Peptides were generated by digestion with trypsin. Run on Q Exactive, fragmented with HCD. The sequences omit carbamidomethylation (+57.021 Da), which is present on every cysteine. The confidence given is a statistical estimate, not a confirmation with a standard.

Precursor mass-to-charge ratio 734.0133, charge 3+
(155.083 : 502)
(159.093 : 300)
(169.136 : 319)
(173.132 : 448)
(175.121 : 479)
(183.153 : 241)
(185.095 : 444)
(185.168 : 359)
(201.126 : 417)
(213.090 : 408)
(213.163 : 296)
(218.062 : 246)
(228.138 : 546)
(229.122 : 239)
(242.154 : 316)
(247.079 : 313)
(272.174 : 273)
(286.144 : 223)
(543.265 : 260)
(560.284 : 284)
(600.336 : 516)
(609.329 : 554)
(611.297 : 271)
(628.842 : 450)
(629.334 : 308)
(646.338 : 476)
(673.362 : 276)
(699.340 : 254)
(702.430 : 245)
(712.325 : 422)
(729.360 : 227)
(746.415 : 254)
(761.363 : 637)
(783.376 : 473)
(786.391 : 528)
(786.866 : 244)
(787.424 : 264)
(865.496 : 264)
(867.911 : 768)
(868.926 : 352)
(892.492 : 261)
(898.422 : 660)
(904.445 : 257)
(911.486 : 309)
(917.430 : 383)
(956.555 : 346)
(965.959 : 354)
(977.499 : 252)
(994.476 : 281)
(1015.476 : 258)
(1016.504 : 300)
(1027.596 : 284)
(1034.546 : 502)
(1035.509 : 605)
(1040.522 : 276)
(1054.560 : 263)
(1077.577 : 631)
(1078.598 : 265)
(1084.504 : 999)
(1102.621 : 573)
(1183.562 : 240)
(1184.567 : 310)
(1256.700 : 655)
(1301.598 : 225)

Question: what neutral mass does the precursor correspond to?
With 1.00728 as the proton mass, (m/z − 1.00728) × 3 = 2199.018 Da.

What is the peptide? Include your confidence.
  DPGPVYDCLVWHDGEVWR [confident]

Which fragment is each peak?
| m/z | ion |
|---|---|
| 159.093 | imm W |
| 175.121 | y1 |
| 185.095 | a2 |
| 213.090 | b2 |
| 286.144 | int. GEV |
| 611.297 | b6-H2O |
| 646.338 | y5 |
| 761.363 | y6 |
| 867.911 | y13^2 |
| 898.422 | y7 |
| 917.430 | y14^2 |
| 965.959 | y15^2 |
| 994.476 | y16^2 |
| 1084.504 | y8 |
| 1183.562 | y9 |
| 1184.567 | y9 iso1 |

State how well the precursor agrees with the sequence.
The mass error is +15.3 ppm, as the calculated m/z is 734.0021.